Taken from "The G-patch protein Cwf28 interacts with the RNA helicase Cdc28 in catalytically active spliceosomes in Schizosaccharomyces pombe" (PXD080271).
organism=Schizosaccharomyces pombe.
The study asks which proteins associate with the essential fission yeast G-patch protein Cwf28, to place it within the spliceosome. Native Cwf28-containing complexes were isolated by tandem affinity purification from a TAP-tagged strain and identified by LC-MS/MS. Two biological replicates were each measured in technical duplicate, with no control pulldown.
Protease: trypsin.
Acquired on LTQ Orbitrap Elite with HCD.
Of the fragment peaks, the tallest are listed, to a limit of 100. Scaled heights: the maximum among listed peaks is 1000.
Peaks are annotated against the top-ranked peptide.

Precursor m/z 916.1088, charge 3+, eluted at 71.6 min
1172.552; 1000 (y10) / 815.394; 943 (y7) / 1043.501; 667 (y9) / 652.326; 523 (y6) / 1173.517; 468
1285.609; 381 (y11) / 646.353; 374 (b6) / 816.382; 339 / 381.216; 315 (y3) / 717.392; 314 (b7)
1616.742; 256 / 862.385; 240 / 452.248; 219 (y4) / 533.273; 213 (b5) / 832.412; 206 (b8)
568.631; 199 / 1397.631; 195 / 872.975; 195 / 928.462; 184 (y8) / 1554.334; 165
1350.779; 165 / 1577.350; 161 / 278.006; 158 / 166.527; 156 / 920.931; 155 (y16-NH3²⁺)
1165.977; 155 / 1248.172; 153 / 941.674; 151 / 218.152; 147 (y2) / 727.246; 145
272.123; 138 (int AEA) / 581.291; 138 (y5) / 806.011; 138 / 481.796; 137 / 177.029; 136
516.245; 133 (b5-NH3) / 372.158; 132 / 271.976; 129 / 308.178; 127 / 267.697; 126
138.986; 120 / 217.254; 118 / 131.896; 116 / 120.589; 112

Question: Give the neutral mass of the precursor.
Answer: Neutral mass = 3 × (m/z − 1.00728) = 2745.305 Da.

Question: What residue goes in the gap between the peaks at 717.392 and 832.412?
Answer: The residue mass of aspartate (D) is 115.027, which matches the gap of 115.020.

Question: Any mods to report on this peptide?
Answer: Modifications to report: none.

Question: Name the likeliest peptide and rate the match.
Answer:
1) QFSGLIADGIESDQLEDIYAEAYAK (prob. 99%)

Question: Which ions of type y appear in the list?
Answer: y2, y3, y4, y5, y6, y7, y8, y9, y10 and y11.